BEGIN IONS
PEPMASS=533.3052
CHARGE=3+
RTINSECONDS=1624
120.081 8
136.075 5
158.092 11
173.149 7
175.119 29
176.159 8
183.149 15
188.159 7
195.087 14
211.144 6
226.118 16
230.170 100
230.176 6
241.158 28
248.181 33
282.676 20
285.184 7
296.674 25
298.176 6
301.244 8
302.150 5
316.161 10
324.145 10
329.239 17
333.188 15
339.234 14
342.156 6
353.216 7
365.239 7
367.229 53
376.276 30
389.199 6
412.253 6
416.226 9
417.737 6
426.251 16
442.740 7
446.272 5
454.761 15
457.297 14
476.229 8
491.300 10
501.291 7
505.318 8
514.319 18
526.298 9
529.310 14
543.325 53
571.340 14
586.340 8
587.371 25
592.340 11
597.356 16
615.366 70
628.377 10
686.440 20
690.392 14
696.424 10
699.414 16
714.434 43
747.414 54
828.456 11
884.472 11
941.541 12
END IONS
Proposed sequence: [+229.1629]-VQGTVHGFPISAR
Assignment confidence: firm, 99%
Other contenders: none found
Mods: a TMT 6/10/11-plex tag on the N-terminus
Chemical formula: C69[13C]4H117N20[15N]O19
Monoisotopic mass: 1596.8939 Da
Precursor mass error: -0.1 ppm
Intensity explained: 60%
Source protein: RAN binding protein 10 (Ranbp10, D3Z7Z5)
Taxon: Rattus norvegicus
Measured neutral mass: 1596.894 Da
Order taken from the database: S11-A12
Annotation: {"y1": 175.119, "y3": 333.188, "y4": 446.272, "y5": 543.325, "y6": 690.392, "y7": 747.414, "y8": 884.472, "y8(2+)": 442.740, "b1": 329.239, "b2": 457.297, "b3": 514.319, "b4": 615.366, "b5": 714.434, "b6(2+)": 426.251, "b7(2+)": 454.761, "y1-NH3": 158.092, "y3-NH3": 316.161, "y5-NH3": 526.298, "b4-H2O": 597.356, "b5-H2O": 696.424, "b6-NH3(2+)": 417.737, "a1": 301.244, "a4": 587.371, "a5": 686.440, "internal PI-CO": 183.149, "internal HG": 195.087, "internal PI": 211.144, "internal PIS": 298.176, "internal GFP": 302.150, "internal HGF": 342.156, "imm F": 120.081, "whole tag": 230.170}

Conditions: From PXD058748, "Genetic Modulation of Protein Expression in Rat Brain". The sample was obtained from Rattus norvegicus. Conditions of this sample: material: whole brain. The digest was prepared with trypsin. Instrument and fragmentation method: Orbitrap Fusion, HCD.